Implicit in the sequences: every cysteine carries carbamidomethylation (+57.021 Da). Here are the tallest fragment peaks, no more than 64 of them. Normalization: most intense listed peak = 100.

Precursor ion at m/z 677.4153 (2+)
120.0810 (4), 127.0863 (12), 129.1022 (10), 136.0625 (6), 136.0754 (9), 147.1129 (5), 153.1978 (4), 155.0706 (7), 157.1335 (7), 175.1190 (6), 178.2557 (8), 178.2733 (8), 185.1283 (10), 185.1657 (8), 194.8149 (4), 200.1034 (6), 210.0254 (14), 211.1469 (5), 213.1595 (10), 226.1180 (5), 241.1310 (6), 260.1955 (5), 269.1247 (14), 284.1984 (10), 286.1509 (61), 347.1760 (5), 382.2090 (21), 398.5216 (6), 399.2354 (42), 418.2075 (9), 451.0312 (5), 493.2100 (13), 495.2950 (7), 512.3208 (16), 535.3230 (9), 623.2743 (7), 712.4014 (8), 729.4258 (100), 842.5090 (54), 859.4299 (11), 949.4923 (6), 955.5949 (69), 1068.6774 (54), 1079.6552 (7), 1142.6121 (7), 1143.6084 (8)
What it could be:
1) NK[+43.0058]LILPGLISSR [0.25]
2) [+43.0058]-NKLILPGLISSR [0.15]
Same sequence; the site is what is uncertain.
Peaks accounted for (first sequence): 175.1190 (y1), 269.1247 (b2-NH3), 284.1984 (int. GLI), 286.1509 (b2), 382.2090 (b3-NH3), 399.2354 (b3), 495.2950 (b4-NH3), 512.3208 (b4), 712.4014 (y7-NH3), 729.4258 (y7), 842.5090 (y8), 955.5949 (y9), 1068.6774 (y10)

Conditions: The sample was sourced from Mus musculus. Experimental condition: material: kidney; time: adult; extract: 80S ribosome (monosome) proteins. Cleavage enzyme: trypsin. Acquired on Orbitrap Fusion Lumos with HCD.